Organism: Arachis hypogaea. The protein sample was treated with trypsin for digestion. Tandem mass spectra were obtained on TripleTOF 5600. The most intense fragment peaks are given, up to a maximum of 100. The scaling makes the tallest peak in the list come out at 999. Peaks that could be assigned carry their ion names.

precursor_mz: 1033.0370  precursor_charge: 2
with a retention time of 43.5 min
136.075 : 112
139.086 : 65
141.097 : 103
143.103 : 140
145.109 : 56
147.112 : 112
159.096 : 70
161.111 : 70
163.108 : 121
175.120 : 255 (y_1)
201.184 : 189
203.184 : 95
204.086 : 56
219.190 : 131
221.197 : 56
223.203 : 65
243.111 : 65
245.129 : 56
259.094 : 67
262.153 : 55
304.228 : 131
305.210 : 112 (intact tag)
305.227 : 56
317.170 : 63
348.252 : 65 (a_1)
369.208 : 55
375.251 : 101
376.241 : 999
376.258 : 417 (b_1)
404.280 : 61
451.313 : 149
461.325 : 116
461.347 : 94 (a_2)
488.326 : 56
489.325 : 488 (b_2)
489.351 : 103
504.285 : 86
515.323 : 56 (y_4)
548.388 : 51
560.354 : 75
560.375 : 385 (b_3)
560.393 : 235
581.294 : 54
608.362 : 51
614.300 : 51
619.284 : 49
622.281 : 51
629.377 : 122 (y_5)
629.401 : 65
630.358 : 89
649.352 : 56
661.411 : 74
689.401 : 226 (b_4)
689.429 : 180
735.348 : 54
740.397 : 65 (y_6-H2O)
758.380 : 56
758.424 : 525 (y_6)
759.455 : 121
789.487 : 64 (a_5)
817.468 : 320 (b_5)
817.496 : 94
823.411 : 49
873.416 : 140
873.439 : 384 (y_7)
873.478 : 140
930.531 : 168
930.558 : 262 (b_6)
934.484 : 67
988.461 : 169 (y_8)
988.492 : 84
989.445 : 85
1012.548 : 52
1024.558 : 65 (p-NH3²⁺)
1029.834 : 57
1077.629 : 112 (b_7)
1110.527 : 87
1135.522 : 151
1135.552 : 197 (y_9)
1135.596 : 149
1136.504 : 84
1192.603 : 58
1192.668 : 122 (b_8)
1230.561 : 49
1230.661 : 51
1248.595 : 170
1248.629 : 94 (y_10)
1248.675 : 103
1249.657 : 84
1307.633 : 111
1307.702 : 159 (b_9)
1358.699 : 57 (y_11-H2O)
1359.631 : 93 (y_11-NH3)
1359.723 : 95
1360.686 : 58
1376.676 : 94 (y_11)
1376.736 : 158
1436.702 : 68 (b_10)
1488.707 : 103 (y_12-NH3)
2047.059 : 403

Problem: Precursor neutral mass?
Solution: The m/z less the proton mass (1.00728), all multiplied by 2, is 2064.059 Da.

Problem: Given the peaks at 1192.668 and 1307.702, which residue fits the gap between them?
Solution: A residue mass of 115.027, that of aspartate (D), matches the observed gap of 115.034.

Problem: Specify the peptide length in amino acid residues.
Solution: It contains 15 residues.

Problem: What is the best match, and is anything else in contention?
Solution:
1. (itraq8)-ALAEQLFDDENQLVR (99%)

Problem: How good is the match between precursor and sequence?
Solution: That is an error of -9.7 ppm, since the calculated m/z is 1033.0470.

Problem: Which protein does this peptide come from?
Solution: Chaperone protein ClpB1 (Ahy_A01g000191, A0A445EJN5), residues 617 to 631 (not unique: other genes encoding it, 1).

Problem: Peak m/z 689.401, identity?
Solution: m/z 689.401, ion b_4, the first 4 residues (ALAE), charge 1+.

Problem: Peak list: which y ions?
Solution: y1, y4, y5, y6, y7, y8, y9, y10 and y11.